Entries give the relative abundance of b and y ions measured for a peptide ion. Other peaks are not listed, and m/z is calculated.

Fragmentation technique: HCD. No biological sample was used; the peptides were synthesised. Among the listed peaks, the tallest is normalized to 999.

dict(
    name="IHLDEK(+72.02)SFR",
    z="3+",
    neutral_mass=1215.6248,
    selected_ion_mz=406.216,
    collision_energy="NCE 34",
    mass=[175.119, 205.113, 240.134, 251.150, 322.187, 364.234, 409.219, 479.261, 608.304, 609.336, 738.378, 853.405, 966.489],
    rel_int=[410, 7, 5, 649, 242, 189, 999, 124, 68, 64, 8, 15, 6],
    label=["y1+", "y3++", "b4++", "b2+", "y2+", "b3+", "y3+", "b4+", "b5+", "y4+", "y5+", "y6+", "y7+"]
)

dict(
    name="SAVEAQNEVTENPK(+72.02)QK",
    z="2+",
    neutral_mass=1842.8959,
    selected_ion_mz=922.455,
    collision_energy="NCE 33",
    mass=[147.113, 159.076, 258.145, 275.171, 387.187, 458.225, 475.287, 572.340, 586.283, 686.383, 815.426, 829.369, 916.473, 1015.542, 1144.584, 1258.627, 1386.686, 1457.723],
    rel_int=[89, 192, 363, 70, 151, 134, 70, 999, 47, 313, 195, 54, 778, 476, 215, 384, 195, 227],
    label=["y1+", "b2+", "b3+", "y2+", "b4+", "b5+", "y3+", "y4+", "b6+", "y5+", "y6+", "b8+", "y7+", "y8+", "y9+", "y10+", "y11+", "y12+"]
)

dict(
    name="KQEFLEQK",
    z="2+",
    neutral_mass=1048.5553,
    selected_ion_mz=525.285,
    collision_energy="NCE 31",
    mass=[147.113, 257.161, 275.171, 386.203, 404.214, 452.232, 533.272, 646.356, 664.366, 775.398, 793.409, 903.457, 921.468],
    rel_int=[999, 846, 736, 517, 383, 210, 140, 244, 526, 662, 988, 205, 793],
    label=["y1+", "b2+", "y2+", "b3+", "y3+", "b7++", "b4+", "b5+", "y5+", "b6+", "y6+", "b7+", "y7+"]
)

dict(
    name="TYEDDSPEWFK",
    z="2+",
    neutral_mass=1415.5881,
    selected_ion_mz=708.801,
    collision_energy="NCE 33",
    mass=[147.113, 265.118, 294.181, 353.682, 394.161, 480.261, 609.303, 706.356, 793.388, 908.415, 1023.442, 1152.484, 1315.548],
    rel_int=[282, 629, 213, 33, 37, 422, 35, 537, 420, 264, 490, 999, 46],
    label=["y1+", "b2+", "y2+", "y5++", "b3+", "y3+", "y4+", "y5+", "y6+", "y7+", "y8+", "y9+", "y10+"]
)

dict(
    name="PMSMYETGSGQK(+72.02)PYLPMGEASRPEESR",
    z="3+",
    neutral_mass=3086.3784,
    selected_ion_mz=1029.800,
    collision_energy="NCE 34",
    mass=[175.119, 229.101, 262.151, 316.133, 391.194, 447.173, 610.236, 617.289, 673.312, 729.854, 859.912, 860.422, 959.970, 1023.999, 1052.510, 1096.026, 1124.537, 1175.061, 1239.582, 1321.114, 1386.634, 1430.150, 1495.670],
    rel_int=[320, 386, 539, 812, 222, 167, 111, 232, 542, 183, 999, 840, 266, 123, 260, 268, 820, 839, 612, 413, 251, 535, 170],
    label=["y1+", "b2+", "y2+", "b3+", "y3+", "b4+", "b5+", "y5+", "y12++", "y13++", "y15++", "y7+", "y16++", "y17++", "y18++", "y19++", "y20++", "y21++", "y22++", "y23++", "y24++", "y25++", "y26++"]
)